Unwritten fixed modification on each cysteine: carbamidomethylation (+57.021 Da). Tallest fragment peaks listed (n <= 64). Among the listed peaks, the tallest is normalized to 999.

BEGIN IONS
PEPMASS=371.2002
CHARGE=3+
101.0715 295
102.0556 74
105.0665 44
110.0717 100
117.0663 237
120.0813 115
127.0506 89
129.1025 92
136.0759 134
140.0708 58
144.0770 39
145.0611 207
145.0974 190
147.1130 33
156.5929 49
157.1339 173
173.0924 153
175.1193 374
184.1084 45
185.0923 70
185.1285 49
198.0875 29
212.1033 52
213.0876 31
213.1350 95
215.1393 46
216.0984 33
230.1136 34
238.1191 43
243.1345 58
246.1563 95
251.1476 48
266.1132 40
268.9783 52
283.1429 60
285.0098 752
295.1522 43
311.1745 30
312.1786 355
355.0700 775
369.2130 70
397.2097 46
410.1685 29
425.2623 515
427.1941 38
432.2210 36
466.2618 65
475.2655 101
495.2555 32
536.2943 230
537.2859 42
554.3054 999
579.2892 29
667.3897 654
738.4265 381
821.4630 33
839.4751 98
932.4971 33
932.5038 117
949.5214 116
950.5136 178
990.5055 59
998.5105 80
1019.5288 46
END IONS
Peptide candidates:
1. GSQTAIELHR, very high
Chemical formula: C46H78N16O16 | Calculated monoisotopic mass: 1110.5782 Da | Matched intensity: 65% | Cleavages seen: 8 of 9 | Organism: Trypanosoma brucei | Residues whose order the peaks leave open: G1-S2
Fragment annotation: 175.12 [y1]; 312.18 [y2]; 156.59 [y2^2]; 425.26 [y3]; 213.14 [y3^2]; 554.31 [y4]; 667.39 [y5]; 738.43 [y6]; 839.48 [y7]; 145.06 [b2]; 295.15 [y2-NH3]; 536.29 [y4-H2O]; 821.46 [y7-H2O]; 949.52 [y8-H2O]; 950.51 [y8-NH3]; 475.27 [y8-H2O^2]; 127.05 [b2-H2O]; 427.19 [b5-H2O]; 117.07 [a2]; 145.10 [int(TA-CO)]; 157.13 [int(AI-CO)]; 173.09 [int(TA)]; 185.13 [int(AI)]; 198.09 [int(SQ-H2O)]; 212.10 [int(QT-H2O)]; 215.14 [int(IE-CO)]; 216.10 [int(SQ)]; 230.11 [int(QT)]; 243.13 [int(IE)]; 101.07 [imm. Q]; 102.06 [imm. E]; 110.07 [imm. H]

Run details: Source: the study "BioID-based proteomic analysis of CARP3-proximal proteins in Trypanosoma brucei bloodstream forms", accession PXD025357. This sample is of Trypanosoma brucei origin. Experimental condition: material: cells; time: bloodstream form. Proteins were proteolysed with trypsin. Data were collected on Q Exactive. Multiply charged fragments may be listed at their singly charged m/z, since the data were charge-deconvoluted.